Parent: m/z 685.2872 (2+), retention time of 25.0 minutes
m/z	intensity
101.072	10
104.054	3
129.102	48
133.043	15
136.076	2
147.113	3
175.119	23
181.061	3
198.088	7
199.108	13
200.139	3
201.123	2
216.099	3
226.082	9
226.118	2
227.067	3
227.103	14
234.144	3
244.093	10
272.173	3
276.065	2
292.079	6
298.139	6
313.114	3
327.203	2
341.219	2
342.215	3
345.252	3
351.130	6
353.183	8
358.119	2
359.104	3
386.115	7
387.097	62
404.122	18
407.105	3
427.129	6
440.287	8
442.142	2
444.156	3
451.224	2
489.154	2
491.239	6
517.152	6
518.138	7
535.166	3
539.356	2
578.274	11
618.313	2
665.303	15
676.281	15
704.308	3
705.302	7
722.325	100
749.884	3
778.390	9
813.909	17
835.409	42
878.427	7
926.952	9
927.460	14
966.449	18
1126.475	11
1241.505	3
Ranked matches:
  QDC(cam)MIGSSGQMR, probability 0.99
Calculated monoisotopic mass: 1368.5584 Da; Precursor mass error: +1.0 ppm; Bond coverage: 9 of 11; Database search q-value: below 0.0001; From protein: Acyl-CoA dehydrogenase (MXAN_7311, Q1CVZ9); Residues: 310-321; Organism: Myxococcus xanthus; Observed mass: 1368.560 Da; Residues whose order the peaks leave open: G9-M11
Identified fragments:
* 101.072 = a1
* 104.054 = imm(M)
* 133.043 = imm(C(cam))
* 175.119 = y1
* 216.099 = a2
* 226.082 = b2-H2O
* 227.067 = b2-NH3
* 244.093 = b2
* 276.065 = internal DC(cam)
* 292.079 = internal C(cam)M
* 386.115 = b3-H2O
* 387.097 = b3-NH3
* 404.122 = b3
* 407.105 = internal DC(cam)M
* 491.239 = y4
* 517.152 = b4-H2O
* 518.138 = b4-NH3
* 535.166 = b4
* 578.274 = y5
* 665.303 = y6
* 676.281 = precursor-H2O 2+
* 704.308 = y7-H2O
* 705.302 = y7-NH3
* 722.325 = y7
* 835.409 = y8
* 966.449 = y9
* 1126.475 = y10
* 1241.505 = y11

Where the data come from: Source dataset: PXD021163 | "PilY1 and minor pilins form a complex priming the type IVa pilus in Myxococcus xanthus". Derived from Myxococcus xanthus DK 1622. Experimental condition: strain: DK1622 derivative. Enzyme used for proteolysis: trypsin. Instrument of acquisition: Q Exactive.